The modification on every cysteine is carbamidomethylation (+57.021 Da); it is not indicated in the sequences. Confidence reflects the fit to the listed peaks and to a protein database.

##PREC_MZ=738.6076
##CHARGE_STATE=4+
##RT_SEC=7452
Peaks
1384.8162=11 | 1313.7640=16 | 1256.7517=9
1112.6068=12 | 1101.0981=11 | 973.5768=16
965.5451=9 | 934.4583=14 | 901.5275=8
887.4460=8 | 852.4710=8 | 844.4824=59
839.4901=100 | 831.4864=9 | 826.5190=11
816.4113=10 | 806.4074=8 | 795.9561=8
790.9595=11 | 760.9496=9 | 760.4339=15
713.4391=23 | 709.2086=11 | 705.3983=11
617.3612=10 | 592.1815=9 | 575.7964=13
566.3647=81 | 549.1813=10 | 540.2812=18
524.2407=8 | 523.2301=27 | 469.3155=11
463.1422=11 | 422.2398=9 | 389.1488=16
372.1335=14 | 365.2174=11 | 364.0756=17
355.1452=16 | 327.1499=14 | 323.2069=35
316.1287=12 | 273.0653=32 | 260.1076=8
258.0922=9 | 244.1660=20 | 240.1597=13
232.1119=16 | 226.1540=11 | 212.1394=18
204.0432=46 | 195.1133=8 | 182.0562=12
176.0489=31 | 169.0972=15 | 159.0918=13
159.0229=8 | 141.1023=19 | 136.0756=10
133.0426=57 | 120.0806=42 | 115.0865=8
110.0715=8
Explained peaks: 244.1660 is y2 +PK, 469.3155 is y4 +PK, 566.3647 is y5 +P, 713.4391 is y6 +F, 826.5190 is y7 +L, 973.5768 is y8 +F, 1256.7517 is y11 +PSV, 1313.7640 is y12 +G, 1384.8162 is y13 +A, 790.9595 is y15^2+ +PV, 839.4901 is y16^2+ +P, 204.0432 is b1 +(carb)-C, 364.0756 is b2 +C, 463.1422 is b3 +V, 592.1815 is b4 +E, 226.1540 is y2-18, 176.0489 is a1, 141.1023 is internal PA-28, 169.0972 is internal PA, 195.1133 is internal PP, 232.1119 is internal CV-28, 258.0922 is internal CP, 260.1076 is internal CV, 323.2069 is internal PPK, 355.1452 is internal CPP, 365.2174 is internal APPV, 389.1488 is internal CVE, 422.2398 is internal PPVAG, 523.2301 is internal PPCPA, 549.1813 is internal CVEC, 120.0806 is immonium F, 133.0426 is immonium C(cam)
Possible sequences: {"(carb)-CCVECPPCPAPPVAGPSVFLFPPKPK": 0.90}
Mods: carbamylation on the N-terminus
Error: +0.4 ppm
Share of listed intensity explained: 63%
Bond coverage: 15 of 25
Species: Homo sapiens
Neutral mass: 2950.401 Da
Order taken from the database: C5-A10, P12-V13, P16-V18, P23-K24, P25-K26

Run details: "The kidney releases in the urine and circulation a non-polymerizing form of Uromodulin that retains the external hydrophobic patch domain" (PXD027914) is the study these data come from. The sample was sourced from Homo sapiens. Sample conditions: material: urine; method: Orbitrap Exploris 480, FAIMS 3 compensation voltages, 180 min gradient. The digest was prepared with trypsin. Spectra were acquired by HCD fragmentation.